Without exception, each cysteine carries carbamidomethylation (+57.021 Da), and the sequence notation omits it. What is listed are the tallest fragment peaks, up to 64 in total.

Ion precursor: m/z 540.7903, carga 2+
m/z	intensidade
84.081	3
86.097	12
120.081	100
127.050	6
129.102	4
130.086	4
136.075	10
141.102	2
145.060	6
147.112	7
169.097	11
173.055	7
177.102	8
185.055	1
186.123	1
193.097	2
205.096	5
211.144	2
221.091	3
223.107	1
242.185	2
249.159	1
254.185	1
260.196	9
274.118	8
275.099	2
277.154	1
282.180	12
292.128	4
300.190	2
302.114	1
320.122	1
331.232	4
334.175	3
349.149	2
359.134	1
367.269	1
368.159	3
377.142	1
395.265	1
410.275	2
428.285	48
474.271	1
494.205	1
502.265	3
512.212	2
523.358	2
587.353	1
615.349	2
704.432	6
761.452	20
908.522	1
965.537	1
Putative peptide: N[Deamidated]GFGYLPALK - high
PTMs: deamidation on N1
Elemental formula: C52H77N11O14
Theoretical neutral mass: 1079.5651 Da
Bonds covered: 8 of 9
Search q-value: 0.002
Precursor neutral mass: 1079.566 Da
Order not fixed by the main ion series: Y5-L6
Fragment ions: 120.081 [immonium F] | 428.285 [y4] | 761.452 [y7] | 282.180 [int. LPA] | 86.097 [immonium L/I] | 169.097 [int. PA] | 136.075 [immonium Y] | 260.196 [y2] | 177.102 [int. GF-CO] | 147.112 [y1] | 173.055 [b2] | 145.060 [a2] | 704.432 [y6] | 205.096 [int. GF] | 129.102 [y1-H2O] | 130.086 [y1-NH3] | 331.232 [y3] | 292.128 [a3] | 84.081 [immonium K-NH3] | 221.091 [int. GY] | 334.175 [int. GYL] | 368.159 [int. FGY] | 242.185 [y2-H2O] | 349.149 [a4] | 410.275 [y4-H2O] | 193.097 [int. GY-CO] | 141.102 [int. PA-CO] | 211.144 [int. LP] | 395.265 [int. LPAL] | 965.537 [y9] | 908.522 [y8] | 249.159 [int. YL-CO] | 302.114 [b3-H2O] | 320.122 [b3] | 359.134 [b4-H2O] | 377.142 [b4] | 277.154 [int. YL]

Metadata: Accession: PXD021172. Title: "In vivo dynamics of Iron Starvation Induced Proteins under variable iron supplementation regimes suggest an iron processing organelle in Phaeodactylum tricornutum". Derived from Phaeodactylum tricornutum. The study follows the in vivo localisation of fluorescently tagged iron starvation induced proteins in the diatom Phaeodactylum tricornutum under different iron sources and iron status. A global proteomic analysis compared iron-deficient cells with iron-deficient cells exposed to the siderophore-analogue gallium-desferrichrome (Ga(III)-DFCH) to identify cellular responses to siderophores. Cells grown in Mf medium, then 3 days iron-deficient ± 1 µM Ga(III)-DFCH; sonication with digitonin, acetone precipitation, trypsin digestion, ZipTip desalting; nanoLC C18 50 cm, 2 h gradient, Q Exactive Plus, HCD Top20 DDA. Sample details: material: cells. Protein digestion was performed with trypsin. MS/MS acquired on Q Exactive Plus.